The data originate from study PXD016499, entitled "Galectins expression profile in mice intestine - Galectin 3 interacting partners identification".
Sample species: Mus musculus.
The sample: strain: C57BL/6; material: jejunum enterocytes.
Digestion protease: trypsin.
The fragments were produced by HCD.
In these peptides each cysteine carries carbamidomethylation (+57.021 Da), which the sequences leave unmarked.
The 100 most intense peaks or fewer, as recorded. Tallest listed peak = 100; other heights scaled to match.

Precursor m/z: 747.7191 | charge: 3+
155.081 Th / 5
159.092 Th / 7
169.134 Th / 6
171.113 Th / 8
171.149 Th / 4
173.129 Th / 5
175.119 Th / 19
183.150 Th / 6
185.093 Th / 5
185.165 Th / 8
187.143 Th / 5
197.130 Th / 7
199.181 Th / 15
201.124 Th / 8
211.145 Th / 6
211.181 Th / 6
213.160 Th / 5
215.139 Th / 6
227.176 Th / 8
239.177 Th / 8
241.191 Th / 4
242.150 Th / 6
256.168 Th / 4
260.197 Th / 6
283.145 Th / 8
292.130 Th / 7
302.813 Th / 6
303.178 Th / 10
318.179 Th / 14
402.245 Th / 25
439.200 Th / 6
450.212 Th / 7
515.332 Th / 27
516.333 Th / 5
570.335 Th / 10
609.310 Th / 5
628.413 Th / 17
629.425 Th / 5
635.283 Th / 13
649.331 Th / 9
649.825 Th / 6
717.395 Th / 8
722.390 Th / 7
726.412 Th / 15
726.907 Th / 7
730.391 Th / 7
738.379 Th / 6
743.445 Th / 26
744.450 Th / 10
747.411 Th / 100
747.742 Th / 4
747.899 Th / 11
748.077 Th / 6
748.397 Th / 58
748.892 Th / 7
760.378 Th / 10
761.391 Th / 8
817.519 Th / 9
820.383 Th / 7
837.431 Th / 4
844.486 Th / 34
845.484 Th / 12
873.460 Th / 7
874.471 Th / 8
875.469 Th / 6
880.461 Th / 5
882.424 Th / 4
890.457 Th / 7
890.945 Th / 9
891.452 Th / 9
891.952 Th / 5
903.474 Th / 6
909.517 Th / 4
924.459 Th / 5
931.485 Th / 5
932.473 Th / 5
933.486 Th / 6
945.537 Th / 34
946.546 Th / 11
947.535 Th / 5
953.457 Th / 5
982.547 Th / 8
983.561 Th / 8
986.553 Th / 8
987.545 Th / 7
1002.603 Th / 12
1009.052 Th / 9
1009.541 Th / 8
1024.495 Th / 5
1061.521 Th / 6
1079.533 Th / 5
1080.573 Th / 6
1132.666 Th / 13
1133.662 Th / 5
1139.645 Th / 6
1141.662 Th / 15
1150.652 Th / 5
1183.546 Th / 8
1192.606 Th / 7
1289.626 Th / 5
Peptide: GIFYQIDSGSDLTTDLIVQR [0.99]
PTMs: none
Formula: C99H157N25O34
Calculated mass: 2240.1325 Da
Cleavages seen: 15 of 19
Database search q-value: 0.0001
Precursor neutral mass: 2240.135 Da
Order taken from the database: G1-I2, Y4-Q5, G9-D11
Fragment annotation: 945.54: y8 | 844.49: y7 | 515.33: y4 | 743.45: y6 | 402.25: y3 | 175.12: y1 | 628.41: y5 | 726.41: y6-NH3 | 318.18: b3 | 845.48: y7 13C | 946.55: y8 13C | 744.45: y6 13C | 760.38: y14^2 | 303.18: y2 | 171.11: b2 | 1183.55: b11 | 722.39: b6 | 820.38: b7-NH3 | 439.20: internal-FYQ | 609.31: b5 | 516.33: y4 13C | 924.46: b8 | 837.43: b7